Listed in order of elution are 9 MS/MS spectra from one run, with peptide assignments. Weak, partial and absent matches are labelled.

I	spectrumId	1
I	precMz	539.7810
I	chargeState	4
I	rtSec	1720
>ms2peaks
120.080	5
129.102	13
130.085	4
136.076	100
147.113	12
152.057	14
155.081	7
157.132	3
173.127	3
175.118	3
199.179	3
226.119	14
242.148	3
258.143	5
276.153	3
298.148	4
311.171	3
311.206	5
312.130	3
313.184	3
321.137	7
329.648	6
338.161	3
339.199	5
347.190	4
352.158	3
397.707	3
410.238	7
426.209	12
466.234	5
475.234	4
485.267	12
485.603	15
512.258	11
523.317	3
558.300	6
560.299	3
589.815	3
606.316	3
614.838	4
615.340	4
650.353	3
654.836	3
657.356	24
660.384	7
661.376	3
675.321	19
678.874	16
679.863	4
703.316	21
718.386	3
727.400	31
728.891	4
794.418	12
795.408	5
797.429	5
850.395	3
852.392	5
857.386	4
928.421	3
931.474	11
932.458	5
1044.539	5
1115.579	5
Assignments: 147.113 -> y1 | 276.153 -> y2 | 347.190 -> y3 | 560.299 -> y5 | 657.356 -> y6 | 794.418 -> y7 | 397.707 -> y7++ | 931.474 -> y8 | 466.234 -> y8++ | 1044.539 -> y9 | 1115.579 -> y10 | 558.300 -> y10++ | 614.838 -> y11++ | 410.238 -> y11+++ | 650.353 -> y12++ | 678.874 -> y13++ | 727.400 -> y14++ | 485.267 -> y14+++ | 298.148 -> b2 | 426.209 -> b3 | 703.316 -> b5 | 352.158 -> b5++ | 857.386 -> b7 | 928.421 -> b8 | 129.102 -> y1-H2O | 130.085 -> y1-NH3 | 258.143 -> y2-H2O | 606.316 -> y11-NH3++ | 718.386 -> y14-H2O++ | 512.258 -> b9-H2O++ | 932.458 -> b17-NH3++ | 675.321 -> a5 | 155.081 -> int. PG | 226.119 -> int. PGA | 242.148 -> int. GAI | 311.171 -> int. PNV | 313.184 -> int. GAIA | 339.199 -> int. PGAI | 136.076 -> imm(Y) | 485.603 -> y14+++ isotope | 615.340 -> y11++ isotope
ID: [Delta:H(2)C(2)]-RDQNYPGAIAIHHPNVAEK [moderate, 80%]

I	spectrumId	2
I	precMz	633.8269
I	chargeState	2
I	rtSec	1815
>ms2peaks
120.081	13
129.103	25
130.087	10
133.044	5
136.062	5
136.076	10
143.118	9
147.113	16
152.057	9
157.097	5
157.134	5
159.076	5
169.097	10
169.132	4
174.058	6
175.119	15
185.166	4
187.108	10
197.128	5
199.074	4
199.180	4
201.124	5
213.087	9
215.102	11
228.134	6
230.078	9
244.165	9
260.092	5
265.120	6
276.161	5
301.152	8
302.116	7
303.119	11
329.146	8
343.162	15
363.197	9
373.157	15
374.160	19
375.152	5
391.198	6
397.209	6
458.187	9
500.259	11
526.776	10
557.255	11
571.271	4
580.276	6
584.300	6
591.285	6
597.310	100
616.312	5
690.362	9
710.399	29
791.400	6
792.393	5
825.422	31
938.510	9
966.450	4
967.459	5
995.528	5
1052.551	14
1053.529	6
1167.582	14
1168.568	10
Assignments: 175.119 -> y1 | 363.197 -> y3 | 500.259 -> y4 | 597.310 -> y5 | 710.399 -> y6 | 825.422 -> y7 | 938.510 -> y8 | 995.528 -> y9 | 1052.551 -> y10 | 526.776 -> y10++ | 1167.582 -> y11 | 584.300 -> y11++ | 215.102 -> b2 | 329.146 -> b4 | 557.255 -> b6 | 580.276 -> y5-NH3 | 187.108 -> a2 | 301.152 -> a4 | 228.134 -> int. GGL | 230.078 -> int. DGG | 343.162 -> int. DGGL
ID: VDGGLDIPHSTR [very strong, 99%]
Molecular formula: C53H87N17O19
Stretches of unproven order: S10-T11

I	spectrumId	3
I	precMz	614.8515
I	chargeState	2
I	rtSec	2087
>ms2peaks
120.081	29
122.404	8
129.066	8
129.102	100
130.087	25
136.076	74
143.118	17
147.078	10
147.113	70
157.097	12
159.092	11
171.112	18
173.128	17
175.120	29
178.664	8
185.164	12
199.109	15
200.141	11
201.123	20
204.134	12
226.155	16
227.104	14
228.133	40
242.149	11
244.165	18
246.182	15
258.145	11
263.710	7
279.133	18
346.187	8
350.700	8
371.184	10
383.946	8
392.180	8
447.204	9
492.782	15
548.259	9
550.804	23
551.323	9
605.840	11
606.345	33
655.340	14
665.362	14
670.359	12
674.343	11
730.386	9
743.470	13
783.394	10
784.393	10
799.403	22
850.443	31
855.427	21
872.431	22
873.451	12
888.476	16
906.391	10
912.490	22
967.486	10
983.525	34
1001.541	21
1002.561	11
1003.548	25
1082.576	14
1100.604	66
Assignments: 147.113 -> y1 | 246.182 -> y2 | 743.470 -> y7 | 1003.548 -> y9 | 1100.604 -> y10 | 550.804 -> y10++ | 226.155 -> b2 | 670.359 -> b6 | 799.403 -> b7 | 912.490 -> b8 | 983.525 -> b9 | 129.102 -> y1-H2O | 130.087 -> y1-NH3 | 606.345 -> p-NH3++
ID: KPEMALELAVK [very strong, 99%]
Molecular formula: C55H97N13O16S
Stretches of unproven order: E3-M4, A5-L6

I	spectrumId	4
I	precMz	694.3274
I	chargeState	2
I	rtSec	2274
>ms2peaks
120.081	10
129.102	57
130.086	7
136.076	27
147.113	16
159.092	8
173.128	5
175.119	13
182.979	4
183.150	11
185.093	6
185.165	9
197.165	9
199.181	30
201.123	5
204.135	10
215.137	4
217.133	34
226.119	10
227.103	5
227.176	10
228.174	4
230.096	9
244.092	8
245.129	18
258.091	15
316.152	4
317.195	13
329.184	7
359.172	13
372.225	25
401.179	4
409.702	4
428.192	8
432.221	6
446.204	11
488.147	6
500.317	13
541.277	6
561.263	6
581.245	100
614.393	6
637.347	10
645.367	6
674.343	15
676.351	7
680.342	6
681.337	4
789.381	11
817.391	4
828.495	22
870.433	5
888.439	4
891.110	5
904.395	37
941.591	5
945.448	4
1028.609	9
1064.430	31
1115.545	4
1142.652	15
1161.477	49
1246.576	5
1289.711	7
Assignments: -
ID: no peptide assigned

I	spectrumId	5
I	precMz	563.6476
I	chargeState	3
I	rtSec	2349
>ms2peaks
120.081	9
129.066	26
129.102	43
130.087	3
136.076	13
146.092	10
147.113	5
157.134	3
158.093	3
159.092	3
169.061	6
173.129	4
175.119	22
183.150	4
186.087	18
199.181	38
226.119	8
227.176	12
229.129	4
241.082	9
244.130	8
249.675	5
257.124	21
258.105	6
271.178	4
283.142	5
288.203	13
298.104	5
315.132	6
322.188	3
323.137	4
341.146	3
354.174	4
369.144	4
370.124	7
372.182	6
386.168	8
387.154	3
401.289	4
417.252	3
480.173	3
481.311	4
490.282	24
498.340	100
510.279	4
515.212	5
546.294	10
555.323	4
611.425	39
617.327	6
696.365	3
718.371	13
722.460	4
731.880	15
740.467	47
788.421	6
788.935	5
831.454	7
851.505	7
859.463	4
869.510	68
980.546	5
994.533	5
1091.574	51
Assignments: -
ID: unidentified

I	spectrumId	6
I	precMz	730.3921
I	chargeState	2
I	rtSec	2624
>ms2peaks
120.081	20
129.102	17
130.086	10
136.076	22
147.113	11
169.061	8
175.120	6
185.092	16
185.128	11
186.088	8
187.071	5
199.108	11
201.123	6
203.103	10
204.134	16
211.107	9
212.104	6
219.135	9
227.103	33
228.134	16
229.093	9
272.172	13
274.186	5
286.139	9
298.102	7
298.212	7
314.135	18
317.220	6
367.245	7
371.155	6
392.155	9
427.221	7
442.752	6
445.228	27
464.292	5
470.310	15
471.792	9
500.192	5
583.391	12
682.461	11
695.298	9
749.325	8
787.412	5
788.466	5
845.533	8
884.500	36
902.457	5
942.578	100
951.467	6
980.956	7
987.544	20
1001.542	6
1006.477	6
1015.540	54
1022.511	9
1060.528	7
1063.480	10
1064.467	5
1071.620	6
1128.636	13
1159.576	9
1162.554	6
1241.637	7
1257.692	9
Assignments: 219.135 -> y2 | 445.228 -> y4 | 367.245 -> b3 | 464.292 -> b4 | 884.500 -> b8 | 442.752 -> b8++ | 1015.540 -> b9 | 1241.637 -> b11 | 201.123 -> y2-H2O | 427.221 -> y4-H2O | 987.544 -> a9 | 314.135 -> int. PES
ID: LPRPPPPEMPESL [moderate, 65%]

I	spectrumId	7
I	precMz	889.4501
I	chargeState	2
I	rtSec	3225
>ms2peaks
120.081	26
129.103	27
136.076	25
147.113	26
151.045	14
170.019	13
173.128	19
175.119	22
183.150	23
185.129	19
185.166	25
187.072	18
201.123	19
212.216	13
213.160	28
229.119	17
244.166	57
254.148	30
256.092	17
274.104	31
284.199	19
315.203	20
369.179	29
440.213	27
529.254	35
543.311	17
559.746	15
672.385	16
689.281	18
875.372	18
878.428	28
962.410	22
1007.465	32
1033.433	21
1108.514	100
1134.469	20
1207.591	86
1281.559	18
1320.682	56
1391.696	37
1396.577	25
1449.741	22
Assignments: 147.113 -> y1 | 878.428 -> y8 | 1007.465 -> y9 | 1108.514 -> y10 | 1207.591 -> y11 | 1320.682 -> y12 | 1391.696 -> y13 | 187.072 -> b2 | 274.104 -> b3 | 129.103 -> y1-H2O | 256.092 -> b3-H2O | 369.179 -> b4-H2O | 440.213 -> b5-H2O | 173.128 -> int. SI-CO | 185.129 -> int. IA | 185.166 -> int. LV-CO | 201.123 -> int. SI | 213.160 -> int. LV | 284.199 -> int. ALV | 120.081 -> imm(F)
ID: GESIALVTEFTDE[Dehydrated]VASK [very weak, 35%]; or GESIALVTEFT[Dehydrated]DEVASK [very weak, 25%]; or GESIALVTEFTDEVAS[Dehydrated]K [very weak, 15%]; or GESIALVTEFTD[Dehydrated]EVASK [very weak, 10%]

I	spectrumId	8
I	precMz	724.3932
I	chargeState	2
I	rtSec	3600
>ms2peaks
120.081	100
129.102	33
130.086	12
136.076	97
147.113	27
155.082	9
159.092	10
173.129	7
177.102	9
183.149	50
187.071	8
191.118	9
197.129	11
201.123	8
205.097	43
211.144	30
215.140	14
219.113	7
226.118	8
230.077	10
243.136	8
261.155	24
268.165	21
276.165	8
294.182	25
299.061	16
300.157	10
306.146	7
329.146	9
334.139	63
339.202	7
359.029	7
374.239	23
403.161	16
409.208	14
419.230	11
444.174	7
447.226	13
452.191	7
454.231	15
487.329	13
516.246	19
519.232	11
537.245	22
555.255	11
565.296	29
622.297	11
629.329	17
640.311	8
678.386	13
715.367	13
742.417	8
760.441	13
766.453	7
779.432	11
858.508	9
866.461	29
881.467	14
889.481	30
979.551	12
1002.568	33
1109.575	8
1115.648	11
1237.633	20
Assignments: 147.113 -> y1 | 881.467 -> y7 | 1109.575 -> y9 | 1237.633 -> y11 | 211.144 -> b2 | 268.165 -> b3 | 339.202 -> b4 | 454.231 -> b5 | 129.102 -> y1-H2O | 130.086 -> y1-NH3 | 183.149 -> a2 | 300.157 -> int. ADI | 136.076 -> imm(Y)
ID: [Delta:H(2)C(2)]-LAGADIESYLLEK [strong, 85%]
Stretches of unproven order: L1-A2, E7-E12

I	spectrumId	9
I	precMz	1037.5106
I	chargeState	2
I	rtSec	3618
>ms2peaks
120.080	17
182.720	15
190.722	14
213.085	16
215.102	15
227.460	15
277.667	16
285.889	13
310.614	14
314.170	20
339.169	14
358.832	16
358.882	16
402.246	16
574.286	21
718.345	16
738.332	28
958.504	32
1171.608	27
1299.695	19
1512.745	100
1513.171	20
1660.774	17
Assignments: 402.246 -> y3 | 574.286 -> y5 | 958.504 -> y9 | 1171.608 -> y11 | 1512.745 -> y14 | 215.102 -> b2 | 314.170 -> b3 | 120.080 -> imm(F)
ID: VDVFTPEDNVGDVIGDLNR [strong, 90%]
Molecular formula: C89H140N24O33
Stretches of unproven order: V1-D2, F4-T5, P6-D8, N9-V10, G11-I14, G15-D16, L17-R19

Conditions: Proteomic comparison of mechanical injury-induced cysts and early stolons of the immortal jellyfish Turritopsis sp., focusing on extracellular signal sensing and translation initiation. Three biological replicates of each stage were analysed label-free. Experimental condition: organism: Turritopsis sp; material: cyst; treatment: mechanical injury. The proteins had been digested by trypsin. The measurements used LTQ Orbitrap as the mass spectrometer and HCD for fragmentation.